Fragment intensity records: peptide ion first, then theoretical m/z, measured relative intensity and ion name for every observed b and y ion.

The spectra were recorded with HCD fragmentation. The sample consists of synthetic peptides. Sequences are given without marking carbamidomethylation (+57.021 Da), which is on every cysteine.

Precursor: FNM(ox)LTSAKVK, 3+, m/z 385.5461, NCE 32
147.1128|60 "y1"
223.1603|5 "y4 2+"
246.1812|51 "y2"
262.1186|46 "b2"
266.6763|12 "y5 2+"
317.2001|9 "y6 2+"
373.7422|4 "y7 2+"
374.2762|33 "y3"
409.1540|59 "b3"
445.3133|42 "y4"
447.2599|8 "y8 2+"
504.2813|2 "y9 2+"
522.2381|5 "b4"
532.3453|100 "y5"
633.3930|95 "y6"
746.4771|37 "y7"

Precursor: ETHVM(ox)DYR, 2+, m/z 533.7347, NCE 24
175.1190|2 "y1"
231.0975|2 "b2"
338.1823|100 "y2"
368.1565|10 "b3"
418.6896|46 "y6 2+"
453.2092|4 "y3"
467.2249|6 "b4"
469.2134|17 "y7 2+"
600.2446|16 "y4"
614.2603|2 "b5"
699.3130|14 "y5"
729.2872|53 "b6"
836.3719|5 "y6"

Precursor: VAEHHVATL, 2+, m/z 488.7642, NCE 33
132.1019|34 "y1"
171.1128|27 "b2"
233.1496|52 "y2"
287.6403|8 "b5 2+"
304.1867|5 "y3"
337.1745|27 "b6 2+"
372.6930|32 "b7 2+"
423.2169|15 "b8 2+"
437.2143|16 "b4"
439.2299|7 "y8 2+"
540.3140|12 "y5"
574.2732|100 "b5"
673.3416|38 "b6"
677.3729|11 "y6"
744.3787|36 "b7"
806.4155|9 "y7"
845.4265|6 "b8"
877.4526|17 "y8"

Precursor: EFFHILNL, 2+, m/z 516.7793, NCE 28
132.1019|100 "y1"
246.1448|69 "y2"
277.1183|9 "b2"
561.2456|46 "b4"
674.3297|80 "b5"
756.4403|24 "y6"
787.4138|61 "b6"
901.4567|50 "b7"

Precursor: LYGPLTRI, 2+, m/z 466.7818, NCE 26
132.1019|2 "y1"
277.1547|15 "b2"
288.2030|1 "y2"
300.1974|12 "y5 2+"
328.7081|7 "y6 2+"
334.1761|5 "b3"
389.2507|4 "y3"
410.2398|5 "y7 2+"
502.3347|5 "y4"
599.3875|16 "y5"
656.4090|100 "y6"
819.4723|21 "y7"

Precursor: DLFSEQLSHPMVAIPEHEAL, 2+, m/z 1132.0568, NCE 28
229.1183|6 "b2"
376.1867|6 "b3"
463.2187|3 "b4"
469.2405|22 "y4"
592.2613|3 "b5"
598.2831|3 "y5"
695.3359|100 "y6"
720.3199|6 "b6"
728.3505|2 "b13 2+"
808.4199|9 "y7"
833.4039|8 "b7"
836.4298|3 "y15 2+"
879.4570|8 "y8"
900.9511|2 "y16 2+"
920.4360|5 "b8"
944.4671|6 "y17 2+"
966.4697|9 "b17 2+"
978.5255|3 "y9"
1018.0013|6 "y18 2+"
1030.9910|25 "b18 2+"
1057.4949|17 "b9"
1066.5095|19 "b19 2+"
1074.5433|3 "y19 2+"
1206.6188|17 "y11"
1285.5881|2 "b11"
1343.6776|3 "y12"
1384.6566|3 "b12"
1430.7097|3 "y13"
1455.6937|5 "b13"
1568.7777|6 "b14"

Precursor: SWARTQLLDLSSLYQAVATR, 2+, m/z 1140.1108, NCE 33
175.1190|22 "y1"
1071.5582|100 "b9"
1095.5793|11 "y10"
1208.6633|89 "y11"
1323.6903|11 "y12"

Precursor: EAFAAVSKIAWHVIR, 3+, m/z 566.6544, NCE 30
175.1190|21 "y1"
201.0870|34 "b2"
262.6688|14 "y4 2+"
288.2030|12 "y2"
348.1554|15 "b3"
355.7085|3 "y5 2+"
387.2714|22 "y3"
391.2270|3 "y6 2+"
419.1925|8 "b4"
447.7690|8 "y7 2+"
511.8165|14 "y8 2+"
524.3303|38 "y4"
555.3326|83 "y9 2+"
604.8668|52 "y10 2+"
640.3853|100 "y11 2+"
675.9039|77 "y12 2+"
710.4097|42 "y5"
749.4380|52 "y13 2+"
781.4468|57 "y6"
784.9567|4 "y14 2+"
894.5308|42 "y7"
1022.6258|7 "y8"
1109.6578|15 "y9"

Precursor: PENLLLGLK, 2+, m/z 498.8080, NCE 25
147.1128|26 "y1"
227.1026|57 "b2"
260.1969|6 "y2"
317.2183|31 "y3"
341.1456|21 "b3"
430.3024|24 "y4"
454.2296|16 "b4"
543.3865|30 "y5"
567.3137|15 "b5"
656.4705|15 "y6"
680.3978|11 "b6"
737.4192|13 "b7"
770.5134|100 "y7"
850.5033|8 "b8"
899.5560|66 "y8"

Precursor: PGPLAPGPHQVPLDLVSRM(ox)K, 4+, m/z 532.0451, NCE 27
147.1128|5 "y1"
155.0815|51 "b2"
252.1343|3 "b3"
269.1443|2 "y4 2+"
294.1482|2 "y2"
318.6785|8 "y5 2+"
365.2183|10 "b4"
375.2206|45 "y6 2+"
412.7243|5 "b9 2+"
432.7340|6 "y7 2+"
436.2554|29 "b5"
450.2493|4 "y3"
476.7536|11 "b10 2+"
480.2660|3 "y12 3+"
489.2761|5 "y8 2+"
512.6169|6 "y13 3+"
526.2878|50 "b11 2+"
531.6241|12 "y14 3+"
533.3082|3 "b6"
537.2814|45 "y4"
537.8024|21 "y9 2+"
563.9750|73 "y15 3+"
574.8142|2 "b12 2+"
587.3367|8 "y10 2+"
587.6541|49 "y16 3+"
590.3297|7 "b7"
625.3488|14 "y17 3+"
631.3562|7 "b13 2+"
636.3497|33 "y5"
651.3659|12 "y11 2+"
657.6996|84 "y18 3+"
660.3559|3 "b19 3+"
676.7068|81 "y19 3+"
688.8697|67 "b14 2+"
719.8954|9 "y12 2+"
745.4117|16 "b15 2+"
749.4338|9 "y6"
768.4218|5 "y13 2+"
796.9325|7 "y14 2+"
824.4413|2 "b9"
845.4589|100 "y15 2+"
864.4608|11 "y7"
880.9774|21 "y16 2+"
937.5195|6 "y17 2+"
1051.5684|6 "b11"
1074.5975|10 "y9"